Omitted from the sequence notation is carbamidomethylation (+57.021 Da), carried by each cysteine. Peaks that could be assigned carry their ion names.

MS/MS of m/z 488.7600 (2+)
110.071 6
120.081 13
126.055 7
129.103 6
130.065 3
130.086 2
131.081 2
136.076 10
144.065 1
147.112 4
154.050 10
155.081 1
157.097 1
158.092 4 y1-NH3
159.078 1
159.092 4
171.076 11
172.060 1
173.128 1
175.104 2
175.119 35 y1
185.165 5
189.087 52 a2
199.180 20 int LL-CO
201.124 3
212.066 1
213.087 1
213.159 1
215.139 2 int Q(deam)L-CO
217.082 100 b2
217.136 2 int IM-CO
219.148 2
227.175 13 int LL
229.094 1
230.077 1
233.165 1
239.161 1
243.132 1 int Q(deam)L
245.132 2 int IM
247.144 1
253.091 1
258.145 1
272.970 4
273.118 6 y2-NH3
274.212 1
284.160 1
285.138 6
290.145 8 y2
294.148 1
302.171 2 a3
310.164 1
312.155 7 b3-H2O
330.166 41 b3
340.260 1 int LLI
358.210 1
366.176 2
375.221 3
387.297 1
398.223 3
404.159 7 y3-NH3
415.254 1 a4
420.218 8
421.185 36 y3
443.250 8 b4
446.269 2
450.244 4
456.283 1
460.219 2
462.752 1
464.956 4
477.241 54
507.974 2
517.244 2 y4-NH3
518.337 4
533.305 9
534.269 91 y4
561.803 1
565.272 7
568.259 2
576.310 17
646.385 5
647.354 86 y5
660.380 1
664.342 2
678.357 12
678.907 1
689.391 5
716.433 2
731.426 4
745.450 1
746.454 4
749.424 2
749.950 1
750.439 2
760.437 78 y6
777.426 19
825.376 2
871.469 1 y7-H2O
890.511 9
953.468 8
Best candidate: SQ(deam)LLIMDR
Match confidence: 0.99
PTMs: deamidation on Q2
Elemental formula: C41H73N11O14S
Monoisotopic mass: 975.5059 Da
Explained intensity: 65%
Bond coverage: 6 of 7
Order not shown by the fragments: S1-Q2

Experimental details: Source organism: Homo sapiens. Proteolytic enzyme: trypsin. Fragmentation was done with HCD.